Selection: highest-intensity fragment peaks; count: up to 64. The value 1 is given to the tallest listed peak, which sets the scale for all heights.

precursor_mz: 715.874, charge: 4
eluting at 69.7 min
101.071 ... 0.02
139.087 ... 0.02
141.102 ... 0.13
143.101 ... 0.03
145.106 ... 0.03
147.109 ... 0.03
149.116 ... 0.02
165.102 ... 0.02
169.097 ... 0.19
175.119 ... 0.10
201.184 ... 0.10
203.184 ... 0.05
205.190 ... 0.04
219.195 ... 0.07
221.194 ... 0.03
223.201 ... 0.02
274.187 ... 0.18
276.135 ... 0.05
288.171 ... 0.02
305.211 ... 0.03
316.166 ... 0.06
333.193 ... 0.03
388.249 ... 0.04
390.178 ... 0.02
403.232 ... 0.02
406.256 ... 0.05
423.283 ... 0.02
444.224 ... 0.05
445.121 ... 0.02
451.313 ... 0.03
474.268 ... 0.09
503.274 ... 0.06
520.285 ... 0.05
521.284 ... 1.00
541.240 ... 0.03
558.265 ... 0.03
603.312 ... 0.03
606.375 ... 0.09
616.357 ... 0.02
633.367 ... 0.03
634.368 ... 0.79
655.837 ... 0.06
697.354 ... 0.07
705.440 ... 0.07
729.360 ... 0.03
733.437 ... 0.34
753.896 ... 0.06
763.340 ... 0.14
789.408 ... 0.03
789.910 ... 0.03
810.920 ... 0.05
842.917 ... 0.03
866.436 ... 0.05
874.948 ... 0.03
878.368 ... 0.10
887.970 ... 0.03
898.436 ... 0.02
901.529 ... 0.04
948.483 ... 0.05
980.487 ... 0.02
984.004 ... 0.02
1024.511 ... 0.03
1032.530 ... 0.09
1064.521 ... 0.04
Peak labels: 175.119 (y1 +R), 274.187 (y2 +V), 403.232 (y3 +E), 474.268 (y4 +A), 603.312 (y5 +E), 763.340 (y6 +C[+57.0215]), 878.368 (y7 +D), 655.837 (y8++ +K[+304.2054]), 729.360 (y9++ +M[+15.9949]), 842.917 (y11++ +NL), 980.487 (y13++ +FQ), 1064.521 (y15++ +PA), 406.256 (b1 +[+304.2054]-T), 521.284 (b2 +D), 634.368 (b3 +L), 733.437 (b4 +V), 901.529 (b6 +PA), 697.354 (y9-CH4SO++), 810.920 (y11-CH4SO++), 898.436 (y12-NH3++), 948.483 (y13-CH4SO++), 1032.530 (y15-CH4SO++), 503.274 (b2-H2O), 616.357 (b3-H2O), 606.375 (a3), 705.440 (a4), 141.102 (int(PA-CO)), 169.097 (int(PA)), 276.135 (int(FQ)), 316.166 (int(PAF)), 390.178 (int(FQN)), 444.224 (int(PAFQ)), 558.265 (int(PAFQN)), 101.071 (Imm-Q), 305.211 (intact tag)
First choice: [+304.2054]-TDLVPAFQNLM[+15.9949]K[+304.2054]DC[+57.0215]EAEVR
How sure: 99%
Close rivals: none close
Modified residues: an iTRAQ 8-plex tag on the N-terminus, oxidation on M11, an iTRAQ 8-plex tag on K12 and carbamidomethylation on C14
Chemical formula: C109[13C]14H202N32[15N]2O39S2
Intensity explained: 81%
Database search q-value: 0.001
Observed mass: 2859.467 Da

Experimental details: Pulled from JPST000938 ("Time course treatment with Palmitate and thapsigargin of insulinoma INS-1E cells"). Organism: Rattus rattus. Recorded for this sample: material: INS-1E insulinoma cells; strain: INS-1E. The digesting enzyme was trypsin. Fragmentation by HCD; spectra measured on LTQ Orbitrap Velos.